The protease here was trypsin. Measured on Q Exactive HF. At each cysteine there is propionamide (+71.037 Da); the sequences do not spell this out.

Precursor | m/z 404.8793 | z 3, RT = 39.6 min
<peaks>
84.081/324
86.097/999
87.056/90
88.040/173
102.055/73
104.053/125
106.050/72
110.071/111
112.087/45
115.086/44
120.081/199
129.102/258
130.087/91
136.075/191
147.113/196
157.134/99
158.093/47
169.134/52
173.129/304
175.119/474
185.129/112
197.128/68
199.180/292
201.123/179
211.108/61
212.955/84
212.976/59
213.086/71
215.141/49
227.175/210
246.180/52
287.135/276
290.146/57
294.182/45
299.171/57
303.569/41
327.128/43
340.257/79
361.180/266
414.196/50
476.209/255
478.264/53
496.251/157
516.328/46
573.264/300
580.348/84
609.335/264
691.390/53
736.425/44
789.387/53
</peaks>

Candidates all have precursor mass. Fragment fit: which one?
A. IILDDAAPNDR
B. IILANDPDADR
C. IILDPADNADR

B
Count the b and y ions that match: 4 for A, 8 for B and 5 for C.

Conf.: 0.99
Identified fragments: 86.097 -> imm L/I, 87.056 -> imm N, 88.040 -> imm D, 112.087 -> imm R-17, 157.134 -> int(LA-28), 158.093 -> y1-17, 175.119 -> y1, 185.129 -> int(LA), 199.180 -> a2, 213.086 -> int(DP), 227.175 -> b2, 287.135 -> y5(2+), 290.146 -> y2, 299.171 -> int(LAN), 327.128 -> int(NDP), 340.257 -> b3, 361.180 -> y3, 414.196 -> int(LAND), 476.209 -> y4, 573.264 -> y5